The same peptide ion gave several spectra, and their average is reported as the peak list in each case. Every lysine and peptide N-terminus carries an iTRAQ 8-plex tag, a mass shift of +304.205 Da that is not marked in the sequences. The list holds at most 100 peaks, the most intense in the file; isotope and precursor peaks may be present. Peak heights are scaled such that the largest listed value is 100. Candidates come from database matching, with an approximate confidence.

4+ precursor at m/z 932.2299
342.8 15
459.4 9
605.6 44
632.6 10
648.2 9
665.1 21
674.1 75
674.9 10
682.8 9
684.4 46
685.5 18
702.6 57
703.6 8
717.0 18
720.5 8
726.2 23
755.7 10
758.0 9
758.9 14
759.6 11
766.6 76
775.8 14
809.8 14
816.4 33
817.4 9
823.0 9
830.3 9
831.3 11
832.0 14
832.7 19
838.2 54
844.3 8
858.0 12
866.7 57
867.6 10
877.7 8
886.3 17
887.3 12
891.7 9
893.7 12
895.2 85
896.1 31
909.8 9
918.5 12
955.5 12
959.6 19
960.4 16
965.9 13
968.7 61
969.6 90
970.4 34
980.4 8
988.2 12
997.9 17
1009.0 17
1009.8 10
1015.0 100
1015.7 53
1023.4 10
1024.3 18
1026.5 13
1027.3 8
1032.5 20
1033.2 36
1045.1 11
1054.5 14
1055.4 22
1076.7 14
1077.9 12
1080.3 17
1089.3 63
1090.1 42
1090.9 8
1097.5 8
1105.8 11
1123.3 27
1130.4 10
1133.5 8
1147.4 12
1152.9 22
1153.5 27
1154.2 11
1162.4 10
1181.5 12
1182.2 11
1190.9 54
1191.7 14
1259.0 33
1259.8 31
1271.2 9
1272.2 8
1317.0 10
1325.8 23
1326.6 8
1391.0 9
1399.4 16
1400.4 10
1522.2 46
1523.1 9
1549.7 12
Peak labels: y4 at 459.4 | y7 +PGA at 684.4 | y12^2+ at 605.6 | y13^2+ +H at 674.1 | y14^2+ +G at 702.6 | y17^2+ +GTL at 838.2 | y18^2+ +G at 866.7 | y19^2+ +G at 895.2 | y20^2+ +F at 968.7 | y21^2+ +Q at 1032.5 | y22^2+ +L at 1089.3 | y27^2+ at 1325.8 | y28^2+ +F at 1399.4 | b5 at 816.4 | b7 +IF at 1076.7 | b8 +G at 1133.5 | b12 at 1549.7 | b17^2+ at 1026.5 | b18^2+ +G at 1055.4 | b19^2+ +T at 1105.8 | b20^2+ +L at 1162.4 | b21^2+ +G at 1190.9 | b22^2+ +H at 1259.0 | b27^2+ at 1522.2 | y22-18^3+ at 720.5 | y7 13C at 685.5 | b5 13C at 817.4
Proposed peptides:
  PALTEIFGDDSVLQFGGGTLGHPWGNAPGAVANR (prob. 0.99)
Molecular formula: C160[13C]7H253N46[15N]O50 | Share of listed intensity explained: 41% | Bonds covered: 17 of 33 | Protein match: Ribulose bisphosphate carboxylase large chain (rbcL, O03042) | Residues: 388-421

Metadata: Sample: Arabidopsis thaliana. These are CID spectra. Fragment tolerance: 0.5 m/z.